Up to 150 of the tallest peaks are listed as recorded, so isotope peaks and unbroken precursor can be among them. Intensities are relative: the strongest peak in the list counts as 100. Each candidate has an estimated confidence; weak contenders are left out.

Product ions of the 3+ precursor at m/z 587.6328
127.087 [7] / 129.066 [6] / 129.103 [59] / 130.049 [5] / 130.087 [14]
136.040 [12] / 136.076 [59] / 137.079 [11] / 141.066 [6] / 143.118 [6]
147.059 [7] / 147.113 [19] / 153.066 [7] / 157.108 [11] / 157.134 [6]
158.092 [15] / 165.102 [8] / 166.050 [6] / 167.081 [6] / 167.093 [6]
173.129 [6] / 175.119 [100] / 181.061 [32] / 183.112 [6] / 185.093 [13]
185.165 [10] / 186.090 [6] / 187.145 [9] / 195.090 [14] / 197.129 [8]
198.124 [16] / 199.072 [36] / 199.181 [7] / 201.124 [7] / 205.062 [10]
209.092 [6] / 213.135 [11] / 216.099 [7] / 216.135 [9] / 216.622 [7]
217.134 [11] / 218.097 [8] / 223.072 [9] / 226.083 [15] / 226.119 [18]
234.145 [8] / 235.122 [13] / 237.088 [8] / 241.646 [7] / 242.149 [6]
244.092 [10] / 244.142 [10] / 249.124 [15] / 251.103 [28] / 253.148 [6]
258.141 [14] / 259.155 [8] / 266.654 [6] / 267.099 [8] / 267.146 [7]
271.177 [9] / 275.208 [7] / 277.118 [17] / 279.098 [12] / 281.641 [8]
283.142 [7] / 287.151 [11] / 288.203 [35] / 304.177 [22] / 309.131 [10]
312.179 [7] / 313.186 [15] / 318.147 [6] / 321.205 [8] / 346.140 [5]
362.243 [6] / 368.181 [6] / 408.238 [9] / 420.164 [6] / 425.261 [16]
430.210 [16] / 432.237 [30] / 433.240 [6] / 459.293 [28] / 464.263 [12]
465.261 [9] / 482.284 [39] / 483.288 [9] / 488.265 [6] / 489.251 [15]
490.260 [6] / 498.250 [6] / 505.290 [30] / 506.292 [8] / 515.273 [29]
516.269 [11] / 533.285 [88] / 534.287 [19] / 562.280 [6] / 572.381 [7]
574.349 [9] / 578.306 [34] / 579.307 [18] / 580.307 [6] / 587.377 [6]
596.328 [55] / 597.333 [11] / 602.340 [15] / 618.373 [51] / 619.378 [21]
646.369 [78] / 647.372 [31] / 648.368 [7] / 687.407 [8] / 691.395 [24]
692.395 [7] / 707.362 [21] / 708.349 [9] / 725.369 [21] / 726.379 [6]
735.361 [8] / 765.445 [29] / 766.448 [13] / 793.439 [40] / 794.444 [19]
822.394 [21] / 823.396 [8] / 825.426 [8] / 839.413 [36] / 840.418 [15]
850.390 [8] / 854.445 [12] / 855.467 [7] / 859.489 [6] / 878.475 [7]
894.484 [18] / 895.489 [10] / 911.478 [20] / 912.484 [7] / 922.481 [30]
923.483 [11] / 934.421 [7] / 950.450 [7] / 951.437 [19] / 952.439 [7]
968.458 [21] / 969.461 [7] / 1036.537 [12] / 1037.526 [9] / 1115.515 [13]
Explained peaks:
157.108,y1-H2O
158.092,y1-NH3
167.093,internal GH-CO
175.119,y1
195.090,internal GH
213.135,y3 2+
216.099,internal EN-CO
216.622,b3 2+
226.083,internal EN-H2O
241.646,y4 2+
244.092,internal EN
249.124,internal FE-CO
258.141,b4-H2O 2+
267.146,b4 2+
271.177,y2-NH3
277.118,internal FE
287.151,b2-NH3
288.203,y2
304.177,b2
309.131,internal NGH
408.238,y3-NH3
425.261,y3
432.237,b3
433.240,b3 iso1
465.261,y4-NH3
482.284,y4
483.288,y4 iso1
505.290,a4
506.292,a4 iso1
515.273,b4-H2O
533.285,b4
534.287,b4 iso1
596.328,y5
597.333,y5 iso1
618.373,a5
619.378,a5 iso1
646.369,b5
647.372,b5 iso1
707.362,y6-H2O
708.349,y6-NH3
725.369,y6
726.379,y6 iso1
765.445,a6
766.448,a6 iso1
793.439,b6
794.444,b6 iso1
822.394,y7-NH3
823.396,y7-NH3 iso1
839.413,y7
840.418,y7 iso1
894.484,a7
895.489,a7 iso1
922.481,b7
923.483,b7 iso1
950.450,y8-H2O
951.437,y8-NH3
952.439,y8-NH3 iso1
968.458,y8
969.461,y8 iso1
1115.515,y9
Proposed peptide: RFQTLFENENGHIR, probability 99%
Modified residues: none | Matched intensity: 55% | Cleavages seen: 12 of 13

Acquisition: Digestion of the proteins employed trypsin. Tandem mass spectra were obtained by HCD.